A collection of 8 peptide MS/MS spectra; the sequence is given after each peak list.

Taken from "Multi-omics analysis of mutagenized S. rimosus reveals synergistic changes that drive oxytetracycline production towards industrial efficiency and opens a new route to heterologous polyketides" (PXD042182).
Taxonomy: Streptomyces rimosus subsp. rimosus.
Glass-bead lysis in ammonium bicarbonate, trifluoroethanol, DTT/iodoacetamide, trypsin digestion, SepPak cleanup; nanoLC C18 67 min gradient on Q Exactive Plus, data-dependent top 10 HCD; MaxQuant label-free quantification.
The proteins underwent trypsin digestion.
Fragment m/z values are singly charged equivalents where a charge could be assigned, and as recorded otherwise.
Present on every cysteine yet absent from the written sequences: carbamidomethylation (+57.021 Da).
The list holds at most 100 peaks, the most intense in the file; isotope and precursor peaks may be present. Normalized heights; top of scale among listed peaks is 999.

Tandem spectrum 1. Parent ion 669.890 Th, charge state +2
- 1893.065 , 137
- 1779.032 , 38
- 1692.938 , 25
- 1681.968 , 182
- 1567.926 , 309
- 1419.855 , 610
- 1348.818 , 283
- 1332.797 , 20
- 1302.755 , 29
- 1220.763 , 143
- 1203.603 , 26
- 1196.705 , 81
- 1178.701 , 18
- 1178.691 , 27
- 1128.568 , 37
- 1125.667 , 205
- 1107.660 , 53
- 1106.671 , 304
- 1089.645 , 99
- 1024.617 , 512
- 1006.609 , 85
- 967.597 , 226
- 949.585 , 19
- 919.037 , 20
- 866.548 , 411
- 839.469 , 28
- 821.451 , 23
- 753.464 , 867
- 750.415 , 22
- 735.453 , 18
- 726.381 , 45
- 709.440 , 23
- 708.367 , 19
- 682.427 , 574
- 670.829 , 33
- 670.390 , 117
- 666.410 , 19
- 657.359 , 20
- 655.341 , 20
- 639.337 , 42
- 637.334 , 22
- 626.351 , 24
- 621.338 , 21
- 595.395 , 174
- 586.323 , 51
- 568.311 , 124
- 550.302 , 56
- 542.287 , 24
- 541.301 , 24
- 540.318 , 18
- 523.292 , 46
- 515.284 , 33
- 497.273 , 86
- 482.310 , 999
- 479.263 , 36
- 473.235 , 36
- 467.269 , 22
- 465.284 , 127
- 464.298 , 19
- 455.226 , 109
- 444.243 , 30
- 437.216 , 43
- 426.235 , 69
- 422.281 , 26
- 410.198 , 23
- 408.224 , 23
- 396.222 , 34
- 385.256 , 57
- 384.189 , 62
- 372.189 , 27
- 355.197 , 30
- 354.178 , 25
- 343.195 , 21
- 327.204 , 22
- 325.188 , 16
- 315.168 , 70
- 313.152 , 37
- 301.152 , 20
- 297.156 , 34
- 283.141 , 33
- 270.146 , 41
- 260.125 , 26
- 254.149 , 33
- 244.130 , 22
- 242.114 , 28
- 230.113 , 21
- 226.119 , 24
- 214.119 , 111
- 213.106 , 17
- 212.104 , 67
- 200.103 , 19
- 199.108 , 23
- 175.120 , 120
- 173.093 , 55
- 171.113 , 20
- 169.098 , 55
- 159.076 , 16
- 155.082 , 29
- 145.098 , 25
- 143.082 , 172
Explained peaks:
b2	143.08
int. AT-CO	145.10
int. AT-H2O	155.08
int. TG	159.08
int. AT	173.09
y1	175.12
int. ATG-H2O	212.10
int. ATG-H2O+i	213.11
b3	214.12
int. AAT-H2O	226.12
int. ATG	230.11
int. TGT-H2O	242.11
int. AAT	244.13
int. TGT	260.13
b4-H2O	297.16
int. AATG	301.15
b4	315.17
b5-H2O	354.18
b5	372.19
y3	385.26
b6-H2O	455.23
y4-H2O	464.30
y4-NH3	465.28
b6	473.24
y4	482.31
b7-H2O	568.31
b7	586.32
y5	595.40
b8	657.36
y6	682.43
b9-H2O	726.38
y7-H2O	735.45
y7	753.46
b10-H2O	839.47
y8	866.55
y9-H2O	949.59
y9	967.60
y10-H2O	1006.61
y10	1024.62
y11-H2O	1107.66
y11	1125.67
y12-H2O	1178.69
y12	1196.71
Best hit: AAATGTLASLPPLR
Probability: 99%
Also possible: n/a

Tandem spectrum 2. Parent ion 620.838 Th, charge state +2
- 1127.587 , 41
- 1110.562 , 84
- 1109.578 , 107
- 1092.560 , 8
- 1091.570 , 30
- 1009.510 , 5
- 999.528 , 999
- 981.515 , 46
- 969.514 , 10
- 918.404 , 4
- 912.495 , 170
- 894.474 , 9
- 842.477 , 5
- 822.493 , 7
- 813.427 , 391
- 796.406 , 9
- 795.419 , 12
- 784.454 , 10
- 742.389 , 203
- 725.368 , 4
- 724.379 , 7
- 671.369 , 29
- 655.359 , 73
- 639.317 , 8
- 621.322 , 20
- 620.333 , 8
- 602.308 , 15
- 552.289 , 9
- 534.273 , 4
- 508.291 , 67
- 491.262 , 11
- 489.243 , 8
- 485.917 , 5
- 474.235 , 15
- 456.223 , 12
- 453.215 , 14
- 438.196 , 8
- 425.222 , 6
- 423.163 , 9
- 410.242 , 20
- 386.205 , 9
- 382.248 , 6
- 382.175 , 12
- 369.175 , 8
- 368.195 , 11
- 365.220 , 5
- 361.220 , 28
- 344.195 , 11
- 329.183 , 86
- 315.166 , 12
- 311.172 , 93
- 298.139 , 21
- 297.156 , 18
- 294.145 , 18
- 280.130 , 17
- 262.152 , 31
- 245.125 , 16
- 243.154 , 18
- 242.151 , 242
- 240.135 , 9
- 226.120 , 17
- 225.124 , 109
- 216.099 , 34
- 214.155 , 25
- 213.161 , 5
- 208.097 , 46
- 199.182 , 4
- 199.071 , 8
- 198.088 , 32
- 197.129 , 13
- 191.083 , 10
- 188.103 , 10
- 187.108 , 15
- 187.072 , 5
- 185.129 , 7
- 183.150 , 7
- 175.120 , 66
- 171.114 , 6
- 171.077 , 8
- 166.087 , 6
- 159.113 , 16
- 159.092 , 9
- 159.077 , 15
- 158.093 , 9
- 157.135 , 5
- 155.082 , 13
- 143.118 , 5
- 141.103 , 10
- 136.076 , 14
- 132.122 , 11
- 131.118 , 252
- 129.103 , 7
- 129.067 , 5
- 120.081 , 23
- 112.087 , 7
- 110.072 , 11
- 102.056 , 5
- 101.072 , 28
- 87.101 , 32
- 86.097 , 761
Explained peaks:
immonium L/I	86.10
immonium L/I+i	87.10
immonium Q	101.07
immonium R-NH3	112.09
immonium F	120.08
int. VA-CO	143.12
y1-NH3	158.09
int. AS	159.08
int. SV-CO	159.11
int. VA	171.11
y1	175.12
int. SV	187.11
int. QS-CO	188.10
int. QS-H2O	198.09
a2	214.16
int. QS	216.10
b2-NH3	225.12
b2	242.15
b2+i	243.15
y2-NH3	245.13
y2	262.15
int. QSV-H2O	297.16
b3-H2O	311.17
int. QSV	315.17
b3	329.18
y3-NH3	344.20
y3	361.22
int. SFF	382.18
int. QSVA	386.21
b4-H2O	410.24
int. ASFF	453.22
y4-NH3	491.26
y4	508.29
y5	655.36
y6-H2O	724.38
y6-NH3	725.37
y6	742.39
y7-H2O	795.42
y7-NH3	796.41
y7	813.43
y8	912.50
y9-H2O	981.52
y9	999.53
y10-H2O	1109.58
y10-NH3	1110.56
y10	1127.59
Best hit: IQSVASFFVSR
Probability: 99%
Also possible: n/a

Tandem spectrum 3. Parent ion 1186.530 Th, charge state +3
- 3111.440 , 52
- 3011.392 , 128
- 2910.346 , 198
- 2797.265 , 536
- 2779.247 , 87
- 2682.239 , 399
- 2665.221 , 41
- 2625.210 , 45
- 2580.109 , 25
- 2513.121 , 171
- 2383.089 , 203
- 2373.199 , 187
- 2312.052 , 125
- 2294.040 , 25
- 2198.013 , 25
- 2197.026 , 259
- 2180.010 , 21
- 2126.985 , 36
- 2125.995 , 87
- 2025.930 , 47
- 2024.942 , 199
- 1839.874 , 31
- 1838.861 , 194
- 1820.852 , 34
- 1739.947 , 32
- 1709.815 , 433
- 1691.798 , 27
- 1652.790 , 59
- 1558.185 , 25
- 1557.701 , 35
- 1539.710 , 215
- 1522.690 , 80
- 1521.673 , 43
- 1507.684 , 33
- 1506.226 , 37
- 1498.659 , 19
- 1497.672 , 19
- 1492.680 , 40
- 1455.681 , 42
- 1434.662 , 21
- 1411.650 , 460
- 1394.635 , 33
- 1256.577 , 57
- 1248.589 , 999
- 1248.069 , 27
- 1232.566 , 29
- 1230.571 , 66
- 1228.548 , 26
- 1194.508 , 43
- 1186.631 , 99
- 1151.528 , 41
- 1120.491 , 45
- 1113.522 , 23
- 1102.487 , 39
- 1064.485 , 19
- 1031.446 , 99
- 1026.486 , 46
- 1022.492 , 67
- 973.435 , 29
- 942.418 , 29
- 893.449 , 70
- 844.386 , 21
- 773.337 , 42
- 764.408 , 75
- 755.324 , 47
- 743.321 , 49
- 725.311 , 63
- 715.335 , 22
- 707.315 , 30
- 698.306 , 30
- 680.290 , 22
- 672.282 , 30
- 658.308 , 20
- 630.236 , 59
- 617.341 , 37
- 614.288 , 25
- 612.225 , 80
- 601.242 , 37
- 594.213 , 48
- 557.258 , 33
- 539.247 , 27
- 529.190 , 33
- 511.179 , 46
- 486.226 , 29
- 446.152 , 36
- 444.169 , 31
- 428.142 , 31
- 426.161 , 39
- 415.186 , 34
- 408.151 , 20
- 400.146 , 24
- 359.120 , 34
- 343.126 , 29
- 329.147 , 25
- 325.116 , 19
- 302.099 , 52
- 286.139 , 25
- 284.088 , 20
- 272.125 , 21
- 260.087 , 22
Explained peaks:
int. DGS	260.09
b3-H2O	284.09
int. IDG	286.14
b3	302.10
b4	359.12
int. DGLE	415.19
b5-H2O	428.14
b5	446.15
b6-H2O	529.19
y5	617.34
b7-H2O	630.24
b8-H2O	743.32
y6	764.41
y7	893.45
y8	1022.49
y9	1151.53
y10-H2O	1230.57
y10	1248.59
y21(2+)	1256.58
y11-NH3	1394.64
y11	1411.65
y25(2+)	1455.68
y12-NH3	1522.69
y12	1539.71
y13	1652.79
y14-H2O	1691.80
y14	1709.82
y15-H2O	1820.85
y15	1838.86
y15+i	1839.87
y16	2024.94
y16+i	2025.93
y17	2126.00
y17+i	2126.99
y18-NH3	2180.01
y18	2197.03
y18+i	2198.01
y19-H2O	2294.04
y19	2312.05
y20	2383.09
y22	2625.21
y23-NH3	2665.22
y23	2682.24
y24-H2O	2779.25
y24	2797.27
y25	2910.35
y26	3011.39
Best hit: GEDGSTTIDGLEADATWEGLQYPEEEFRQDAK
Probability: 99%
Also possible: n/a

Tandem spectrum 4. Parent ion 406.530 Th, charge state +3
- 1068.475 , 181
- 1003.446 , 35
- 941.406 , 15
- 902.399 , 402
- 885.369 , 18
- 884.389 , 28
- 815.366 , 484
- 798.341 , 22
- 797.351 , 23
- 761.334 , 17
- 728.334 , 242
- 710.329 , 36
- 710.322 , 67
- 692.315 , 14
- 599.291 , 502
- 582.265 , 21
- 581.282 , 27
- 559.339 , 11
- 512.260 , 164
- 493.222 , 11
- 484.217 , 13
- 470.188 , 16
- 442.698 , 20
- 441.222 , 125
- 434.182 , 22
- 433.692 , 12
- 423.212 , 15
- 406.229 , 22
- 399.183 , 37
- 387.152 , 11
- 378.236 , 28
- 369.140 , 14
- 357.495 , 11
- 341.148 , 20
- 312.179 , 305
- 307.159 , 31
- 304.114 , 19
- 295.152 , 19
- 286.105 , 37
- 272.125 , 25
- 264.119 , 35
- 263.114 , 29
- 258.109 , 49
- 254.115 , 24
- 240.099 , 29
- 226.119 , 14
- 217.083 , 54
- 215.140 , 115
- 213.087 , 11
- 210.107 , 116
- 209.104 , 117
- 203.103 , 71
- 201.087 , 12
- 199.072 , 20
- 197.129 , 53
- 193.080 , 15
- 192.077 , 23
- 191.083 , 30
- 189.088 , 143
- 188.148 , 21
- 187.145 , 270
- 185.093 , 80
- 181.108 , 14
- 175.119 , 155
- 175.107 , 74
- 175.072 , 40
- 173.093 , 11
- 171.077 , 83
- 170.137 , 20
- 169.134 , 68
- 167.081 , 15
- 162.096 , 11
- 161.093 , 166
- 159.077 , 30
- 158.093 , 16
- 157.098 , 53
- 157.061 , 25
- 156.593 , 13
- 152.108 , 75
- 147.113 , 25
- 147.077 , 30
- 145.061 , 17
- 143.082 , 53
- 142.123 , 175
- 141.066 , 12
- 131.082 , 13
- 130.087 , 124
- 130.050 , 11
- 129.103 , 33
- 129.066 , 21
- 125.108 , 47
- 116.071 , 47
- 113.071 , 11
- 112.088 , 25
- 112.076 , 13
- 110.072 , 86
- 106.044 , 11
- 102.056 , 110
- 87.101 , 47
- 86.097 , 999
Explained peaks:
immonium L/I	86.10
immonium L/I+i	87.10
immonium E	102.06
immonium H	110.07
immonium R-NH3	112.09
int. SA-CO	131.08
int. SA-H2O	141.07
int. SS-CO	147.08
y2(2+)	156.59
int. SS-H2O	157.06
y1-NH3	158.09
int. SA	159.08
int. TS-CO	161.09
int. TS-CO+i	162.10
int. TS-H2O	171.08
int. AE-CO	173.09
int. SS	175.07
int. TT-CO	175.11
y1	175.12
int. TT-H2O	185.09
a2	187.15
a2+i	188.15
int. TS	189.09
b2-H2O	197.13
int. SE-H2O	199.07
int. AE	201.09
int. TT	203.10
b2	215.14
int. SE	217.08
int. SSE-H2O	286.11
y2-NH3	295.15
int. SSE	304.11
y2	312.18
y7-H2O(2+)	399.18
y3-H2O	423.21
y3	441.22
y8-H2O(2+)	442.70
y9-H2O(2+)	493.22
y4	512.26
y5-H2O	581.28
y5-NH3	582.27
y5	599.29
y6-H2O	710.32
y6	728.33
y7-H2O	797.35
y7-NH3	798.34
y7	815.37
y8-H2O	884.39
y8-NH3	885.37
y8	902.40
y9	1003.45
Best hit: LTTSSESAEHR
Probability: 99%
Also possible: n/a

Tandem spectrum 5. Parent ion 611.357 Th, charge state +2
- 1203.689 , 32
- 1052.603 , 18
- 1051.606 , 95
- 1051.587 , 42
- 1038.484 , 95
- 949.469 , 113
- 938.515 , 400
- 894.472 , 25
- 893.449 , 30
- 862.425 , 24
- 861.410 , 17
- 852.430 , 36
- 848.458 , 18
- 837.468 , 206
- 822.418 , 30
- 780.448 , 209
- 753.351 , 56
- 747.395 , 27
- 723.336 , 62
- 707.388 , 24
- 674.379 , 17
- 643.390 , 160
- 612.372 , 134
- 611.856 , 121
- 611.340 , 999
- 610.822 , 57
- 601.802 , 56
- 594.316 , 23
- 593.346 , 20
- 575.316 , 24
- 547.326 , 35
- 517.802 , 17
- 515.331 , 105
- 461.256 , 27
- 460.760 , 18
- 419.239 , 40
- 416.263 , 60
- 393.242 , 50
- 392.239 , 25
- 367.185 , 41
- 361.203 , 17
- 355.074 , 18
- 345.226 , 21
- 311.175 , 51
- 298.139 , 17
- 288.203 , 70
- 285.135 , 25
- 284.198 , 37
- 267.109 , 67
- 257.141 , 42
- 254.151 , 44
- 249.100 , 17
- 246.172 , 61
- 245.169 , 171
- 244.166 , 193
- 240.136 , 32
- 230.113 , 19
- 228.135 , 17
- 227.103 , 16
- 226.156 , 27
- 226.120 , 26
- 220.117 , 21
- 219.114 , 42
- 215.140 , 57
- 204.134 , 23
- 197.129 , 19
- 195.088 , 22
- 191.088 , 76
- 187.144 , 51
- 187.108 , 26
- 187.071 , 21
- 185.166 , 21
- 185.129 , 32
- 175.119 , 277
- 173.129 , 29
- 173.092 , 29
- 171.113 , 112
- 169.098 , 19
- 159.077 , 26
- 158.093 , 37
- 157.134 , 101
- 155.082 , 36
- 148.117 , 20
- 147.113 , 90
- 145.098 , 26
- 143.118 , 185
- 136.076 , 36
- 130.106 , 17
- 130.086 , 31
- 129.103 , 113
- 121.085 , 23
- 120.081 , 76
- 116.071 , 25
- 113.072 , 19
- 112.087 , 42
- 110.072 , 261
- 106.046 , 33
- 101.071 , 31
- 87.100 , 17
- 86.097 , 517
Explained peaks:
immonium L/I	86.10
immonium L/I+i	87.10
immonium Q	101.07
immonium H	110.07
immonium R-NH3	112.09
a2	143.12
y1-NH3	158.09
int. TG	159.08
b2	171.11
y1	175.12
int. LT-CO	187.14
int. GH	195.09
int. LT-H2O	197.13
int. LT	215.14
int. QV	228.14
b3	284.20
y3	345.23
y4	416.26
y8(2+)	419.24
y9-H2O(2+)	460.76
y9-NH3(2+)	461.26
y5	515.33
y6	643.39
b7	707.39
y7	780.45
y8	837.47
y9	938.52
y10	1051.61
y10+i	1052.60
Best hit: GLLTGHQVAAVR
Probability: 99%
Also possible: n/a

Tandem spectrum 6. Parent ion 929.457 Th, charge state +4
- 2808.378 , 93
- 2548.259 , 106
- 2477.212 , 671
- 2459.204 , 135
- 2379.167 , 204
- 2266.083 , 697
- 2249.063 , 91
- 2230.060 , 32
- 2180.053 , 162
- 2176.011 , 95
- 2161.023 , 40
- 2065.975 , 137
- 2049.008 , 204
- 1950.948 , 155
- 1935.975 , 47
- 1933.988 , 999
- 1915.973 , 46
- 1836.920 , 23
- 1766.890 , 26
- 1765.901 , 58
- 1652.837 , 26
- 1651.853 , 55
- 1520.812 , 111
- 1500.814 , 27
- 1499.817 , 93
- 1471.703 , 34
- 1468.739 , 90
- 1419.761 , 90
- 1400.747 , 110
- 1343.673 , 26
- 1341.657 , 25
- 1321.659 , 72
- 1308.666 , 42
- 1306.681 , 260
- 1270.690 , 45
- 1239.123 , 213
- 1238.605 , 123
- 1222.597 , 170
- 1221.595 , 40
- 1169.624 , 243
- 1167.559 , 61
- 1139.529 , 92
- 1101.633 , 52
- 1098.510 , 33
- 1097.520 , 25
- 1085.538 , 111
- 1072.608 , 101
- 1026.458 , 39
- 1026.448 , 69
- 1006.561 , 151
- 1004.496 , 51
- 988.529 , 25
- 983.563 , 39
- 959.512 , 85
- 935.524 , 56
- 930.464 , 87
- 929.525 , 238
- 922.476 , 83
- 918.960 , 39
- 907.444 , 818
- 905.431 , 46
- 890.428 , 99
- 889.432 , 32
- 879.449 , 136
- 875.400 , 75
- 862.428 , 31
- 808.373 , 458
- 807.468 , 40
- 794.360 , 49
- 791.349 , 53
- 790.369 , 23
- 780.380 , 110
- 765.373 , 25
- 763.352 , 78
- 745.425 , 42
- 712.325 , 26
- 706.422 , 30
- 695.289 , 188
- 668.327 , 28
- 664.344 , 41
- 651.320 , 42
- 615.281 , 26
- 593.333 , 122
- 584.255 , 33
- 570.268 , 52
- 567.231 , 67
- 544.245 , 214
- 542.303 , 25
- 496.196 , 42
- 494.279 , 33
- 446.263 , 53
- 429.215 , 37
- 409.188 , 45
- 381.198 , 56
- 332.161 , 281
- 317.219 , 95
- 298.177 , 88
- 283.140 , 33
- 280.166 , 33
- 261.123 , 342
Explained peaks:
int. PY	261.12
int. PLS-H2O	280.17
int. PAN	283.14
int. PLS	298.18
y3	317.22
int. PYA	332.16
int. PYAP	429.22
y4	446.26
b4	496.20
int. PLSMD	544.25
b5	567.23
y5	593.33
b12(2+)	668.33
b6	695.29
y6	706.42
a7	780.38
b7-H2O	790.37
b7-NH3	791.35
y7	807.47
b7	808.37
a8	879.45
b8-H2O	889.43
b8-NH3	890.43
b8	907.44
y16(2+)	918.96
y8	935.52
b9	1004.50
y9	1006.56
b21-H2O(2+)	1139.53
b10	1167.56
y10	1169.62
b11	1238.61
y22(2+)	1239.12
y11	1306.68
y12	1419.76
y13	1520.81
y14	1651.85
y15	1765.90
y16	1836.92
y17-H2O	1915.97
y17	1933.99
y18	2049.01
y19	2180.05
y20-H2O	2249.06
y22-H2O	2459.20
y22	2477.21
y23	2548.26
y25	2808.38
Best hit: GWHDAQLVPYAPLSMDPANMTLHYAQTIFEGLK
Probability: 99%
Also possible: n/a

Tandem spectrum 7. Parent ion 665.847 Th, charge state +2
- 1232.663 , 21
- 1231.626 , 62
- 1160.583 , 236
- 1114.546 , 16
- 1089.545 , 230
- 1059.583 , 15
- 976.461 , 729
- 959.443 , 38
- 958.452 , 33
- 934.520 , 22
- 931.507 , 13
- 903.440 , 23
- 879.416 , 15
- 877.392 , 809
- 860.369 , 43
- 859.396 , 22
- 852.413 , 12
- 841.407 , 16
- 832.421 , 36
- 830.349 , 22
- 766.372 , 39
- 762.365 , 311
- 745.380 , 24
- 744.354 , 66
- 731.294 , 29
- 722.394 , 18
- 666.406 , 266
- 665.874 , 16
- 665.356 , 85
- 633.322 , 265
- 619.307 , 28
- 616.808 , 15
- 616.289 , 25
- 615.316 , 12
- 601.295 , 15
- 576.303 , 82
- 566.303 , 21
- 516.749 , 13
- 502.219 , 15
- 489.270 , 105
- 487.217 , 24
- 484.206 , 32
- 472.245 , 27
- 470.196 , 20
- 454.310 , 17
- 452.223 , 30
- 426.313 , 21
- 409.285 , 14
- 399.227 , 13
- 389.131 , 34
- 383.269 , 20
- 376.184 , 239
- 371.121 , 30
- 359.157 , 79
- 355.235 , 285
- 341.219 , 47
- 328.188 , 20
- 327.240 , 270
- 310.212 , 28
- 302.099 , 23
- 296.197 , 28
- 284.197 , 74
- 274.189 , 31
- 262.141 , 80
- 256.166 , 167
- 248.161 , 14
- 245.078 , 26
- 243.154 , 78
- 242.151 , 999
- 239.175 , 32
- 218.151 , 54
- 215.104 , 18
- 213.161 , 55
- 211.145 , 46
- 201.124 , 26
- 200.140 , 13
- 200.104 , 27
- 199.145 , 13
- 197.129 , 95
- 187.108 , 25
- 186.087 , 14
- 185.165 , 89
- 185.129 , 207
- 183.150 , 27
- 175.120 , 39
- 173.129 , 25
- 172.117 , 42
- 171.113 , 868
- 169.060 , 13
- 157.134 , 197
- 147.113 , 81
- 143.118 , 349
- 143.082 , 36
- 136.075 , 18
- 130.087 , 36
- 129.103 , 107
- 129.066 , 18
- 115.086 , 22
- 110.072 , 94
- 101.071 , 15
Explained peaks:
int. AA-CO	115.09
y1-H2O	129.10
y1-NH3	130.09
int. AA	143.08
a2	143.12
y1	147.11
int. AL-CO	157.13
b2	171.11
b2+i	172.12
int. SL-CO	173.13
int. AL	185.13
int. LV-CO	185.17
int. VD-CO	187.11
int. SL	201.12
int. LV	213.16
int. VD	215.10
b3	242.15
b3+i	243.15
int. DE	245.08
int. AAL	256.17
y2	262.14
int. ALV	284.20
int. DEG	302.10
a4	327.24
int. LVD	328.19
b4	355.24
y3-NH3	359.16
y3	376.18
int. DEGS	389.13
int. ALVD	399.23
y4-NH3	472.25
y4	489.27
y5	576.30
y6-H2O	615.32
y6-NH3	616.29
y6	633.32
y7-H2O	744.35
y7	762.37
y8-NH3	860.37
y8	877.39
y9-H2O	958.45
y9-NH3	959.44
y9	976.46
y10	1089.55
y11	1160.58
y12	1231.63
Best hit: VAALVDEGSLNDK
Probability: 99%
Also possible: n/a

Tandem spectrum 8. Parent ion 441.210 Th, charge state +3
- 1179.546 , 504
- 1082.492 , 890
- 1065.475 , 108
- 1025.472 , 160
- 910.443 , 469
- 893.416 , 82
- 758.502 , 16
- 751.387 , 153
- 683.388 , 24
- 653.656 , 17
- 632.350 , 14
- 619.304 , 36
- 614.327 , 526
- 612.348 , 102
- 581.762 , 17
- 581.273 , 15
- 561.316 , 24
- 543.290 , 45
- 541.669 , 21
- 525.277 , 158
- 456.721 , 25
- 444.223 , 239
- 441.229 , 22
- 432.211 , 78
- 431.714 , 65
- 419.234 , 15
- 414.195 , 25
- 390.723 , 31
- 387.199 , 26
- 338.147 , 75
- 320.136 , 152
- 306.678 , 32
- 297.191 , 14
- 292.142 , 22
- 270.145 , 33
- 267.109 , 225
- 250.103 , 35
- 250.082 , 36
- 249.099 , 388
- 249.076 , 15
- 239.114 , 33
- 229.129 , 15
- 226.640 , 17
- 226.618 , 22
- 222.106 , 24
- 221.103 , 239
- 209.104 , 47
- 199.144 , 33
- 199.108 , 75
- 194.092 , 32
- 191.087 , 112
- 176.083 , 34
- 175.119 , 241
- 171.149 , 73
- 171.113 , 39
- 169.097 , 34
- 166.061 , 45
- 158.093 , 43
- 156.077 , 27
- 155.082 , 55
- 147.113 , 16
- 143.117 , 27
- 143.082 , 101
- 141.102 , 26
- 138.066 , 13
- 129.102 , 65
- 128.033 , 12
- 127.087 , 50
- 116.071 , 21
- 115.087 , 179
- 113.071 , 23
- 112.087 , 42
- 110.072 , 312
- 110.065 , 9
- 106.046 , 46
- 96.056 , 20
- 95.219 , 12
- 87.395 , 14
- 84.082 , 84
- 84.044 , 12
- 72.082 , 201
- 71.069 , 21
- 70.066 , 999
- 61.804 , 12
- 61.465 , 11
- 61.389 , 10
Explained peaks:
immonium P	70.07
immonium P+i	71.07
immonium H	110.07
immonium R-NH3	112.09
a2	115.09
int. PG-CO	127.09
int. AP-CO	141.10
b2	143.08
int. PG	155.08
y1-NH3	158.09
int. AP	169.10
y1	175.12
int. AH	209.10
y3-H2O	414.20
y11-H2O(2+)	581.27
y11-NH3(2+)	581.76
y8-NH3	893.42
y8	910.44
y9	1025.47
y10-NH3	1065.48
y10	1082.49
y11	1179.55
Best hit: AAPGDGGAHRPCR
Probability: 90%
Also possible: n/a